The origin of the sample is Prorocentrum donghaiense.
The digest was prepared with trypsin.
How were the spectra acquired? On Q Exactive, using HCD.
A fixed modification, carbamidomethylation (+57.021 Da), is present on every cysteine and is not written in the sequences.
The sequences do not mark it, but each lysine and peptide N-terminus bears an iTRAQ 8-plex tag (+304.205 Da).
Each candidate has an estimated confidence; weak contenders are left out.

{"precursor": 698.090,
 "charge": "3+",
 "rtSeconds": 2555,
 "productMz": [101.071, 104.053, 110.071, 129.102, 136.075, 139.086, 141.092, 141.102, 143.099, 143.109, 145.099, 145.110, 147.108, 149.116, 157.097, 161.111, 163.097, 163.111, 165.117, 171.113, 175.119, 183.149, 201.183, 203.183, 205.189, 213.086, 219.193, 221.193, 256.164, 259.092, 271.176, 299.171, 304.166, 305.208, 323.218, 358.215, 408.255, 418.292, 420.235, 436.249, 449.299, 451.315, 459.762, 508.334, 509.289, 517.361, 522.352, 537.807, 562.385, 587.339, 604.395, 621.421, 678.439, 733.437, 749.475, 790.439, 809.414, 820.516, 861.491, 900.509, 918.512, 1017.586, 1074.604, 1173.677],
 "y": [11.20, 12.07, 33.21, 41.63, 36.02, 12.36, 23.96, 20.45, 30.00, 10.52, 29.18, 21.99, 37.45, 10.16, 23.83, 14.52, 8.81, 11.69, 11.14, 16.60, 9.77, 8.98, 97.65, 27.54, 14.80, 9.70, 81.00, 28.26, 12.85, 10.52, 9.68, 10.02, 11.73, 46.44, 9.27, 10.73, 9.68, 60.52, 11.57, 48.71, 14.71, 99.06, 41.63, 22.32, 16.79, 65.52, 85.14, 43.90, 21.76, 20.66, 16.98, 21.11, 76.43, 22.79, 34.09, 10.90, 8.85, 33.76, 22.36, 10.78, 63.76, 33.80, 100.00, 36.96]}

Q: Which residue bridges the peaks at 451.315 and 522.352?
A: The separation is 71.037, consistent with alanine (A) at residue mass 71.037.

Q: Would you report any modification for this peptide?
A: None.

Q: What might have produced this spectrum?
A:
1. LVSEQGVGVVAAGVAK	99%

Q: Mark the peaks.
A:
mz,ion
451.32,y1+
522.35,y2+
621.42,y3+
678.44,y4+
749.48,y5+
820.52,y6+
418.29,b1+
517.36,b2+
604.40,b3+
733.44,b4+
861.49,b5+
918.51,b6+
1017.59,b7+
1074.60,b8+
1173.68,b9+
900.51,b6-H2O+
129.10,int(GV-CO)
157.10,int(GV)
171.11,int(VA)
256.16,int(VGV)
299.17,int(VAAG)
101.07,Q immonium
305.21,tag ion

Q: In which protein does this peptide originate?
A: Glutamine amidotransferase type-2 domain-containing protein (PCOR1329_LOCUS29592, A0ABN9SHM4, Prorocentrum cordatum), residues 1078 to 1093; the same sequence is also encoded elsewhere (other genes: 1).

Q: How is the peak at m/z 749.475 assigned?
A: That peak, m/z 749.475, is y5+: the last 5 residues (AGVAK), charge 1+.

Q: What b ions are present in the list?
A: b1, b2, b3, b4, b5, b6, b7, b8 and b9.